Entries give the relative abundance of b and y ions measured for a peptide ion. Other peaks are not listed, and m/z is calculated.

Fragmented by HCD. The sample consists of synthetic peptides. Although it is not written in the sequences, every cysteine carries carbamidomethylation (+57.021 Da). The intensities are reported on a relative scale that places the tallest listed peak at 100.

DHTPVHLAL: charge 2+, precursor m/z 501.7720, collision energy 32
(132.10, 33) y1
(203.14, 11) y2
(253.09, 73) b2
(316.22, 1) y3
(344.16, 100) b6^2
(354.14, 27) b3
(400.71, 32) b7^2
(436.22, 13) b8^2
(444.26, 4) y8^2
(453.28, 12) y4
(550.26, 40) b5
(552.35, 2) y5
(649.40, 12) y6
(687.32, 22) b6
(750.45, 11) y7
(800.40, 2) b7

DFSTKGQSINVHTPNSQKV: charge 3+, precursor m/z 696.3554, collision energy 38
(118.09, 8) y1
(246.18, 100) y2
(263.10, 100) b2
(350.13, 38) b3
(426.20, 4) b8^2
(451.18, 8) b4
(461.27, 21) y4
(575.31, 8) y5
(579.28, 8) b5
(589.30, 21) b11^2
(636.30, 17) b6
(657.83, 8) b12^2
(672.37, 88) y6
(708.35, 17) b13^2
(726.38, 4) y13^2
(764.36, 21) b7
(773.42, 42) y7
(851.39, 25) b8
(857.41, 4) b16^2
(910.47, 25) y8
(964.47, 12) b9
(1078.52, 17) b10
(1177.58, 17) b11

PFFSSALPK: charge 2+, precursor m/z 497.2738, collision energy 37
(147.11, 14) y1
(244.17, 100) y2
(245.13, 31) b2
(357.25, 9) y3
(392.20, 5) b3
(428.29, 2) y4
(515.32, 4) y5
(602.35, 11) y6
(637.30, 2) b6
(749.42, 19) y7
(896.49, 11) y8

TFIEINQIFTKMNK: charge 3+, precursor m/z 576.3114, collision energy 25
(147.11, 2) y1
(249.12, 26) b2
(261.16, 3) y2
(362.21, 3) b3
(491.25, 2) b4
(562.30, 6) y9^2
(618.84, 15) y10^2
(621.34, 2) y5
(683.36, 36) y11^2
(739.91, 100) y12^2
(768.41, 6) y6
(813.44, 5) y13^2
(881.49, 3) y7
(1009.55, 1) y8
(1123.59, 1) y9

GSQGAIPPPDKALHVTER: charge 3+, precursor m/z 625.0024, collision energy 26
(273.12, 1) b3
(330.14, 1) b4
(401.18, 7) b5
(514.26, 7) b6
(583.32, 3) y10^2
(631.85, 11) y11^2
(680.37, 100) y12^2
(736.91, 12) y13^2
(772.43, 3) y14^2
(800.94, 12) y15^2
(1165.63, 2) y10
(1262.69, 1) y11

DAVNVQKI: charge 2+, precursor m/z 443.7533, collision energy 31
(132.10, 12) y1
(187.07, 100) b2
(260.20, 71) y2
(286.14, 21) b3
(350.72, 4) y6^2
(388.26, 26) y3
(400.18, 17) b4
(487.32, 22) y4
(499.25, 9) b5
(601.37, 78) y5
(700.44, 36) y6

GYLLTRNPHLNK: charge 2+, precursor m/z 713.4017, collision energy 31
(147.11, 46) y1
(221.09, 42) b2
(261.16, 100) y2
(334.18, 65) b3
(374.24, 45) y3
(526.79, 84) b9^2
(546.82, 13) y9^2
(583.33, 64) b10^2
(603.36, 18) y10^2
(608.35, 39) y5
(640.35, 81) b11^2
(704.41, 63) b6
(818.45, 70) b7
(979.54, 21) y8
(1052.56, 83) b9
(1092.63, 17) y9
(1165.65, 65) b10

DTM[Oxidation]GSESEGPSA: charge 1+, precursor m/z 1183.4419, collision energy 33
(177.09, 6) y2
(217.08, 13) b2
(274.14, 100) y3
(331.16, 88) y4
(364.12, 34) b3
(421.14, 75) b4
(460.20, 18) y5
(508.17, 47) b5
(547.24, 38) y6
(637.21, 35) b6
(724.25, 15) b7
(820.33, 5) y9
(853.29, 10) b8
(910.31, 10) b9
(967.37, 2) y10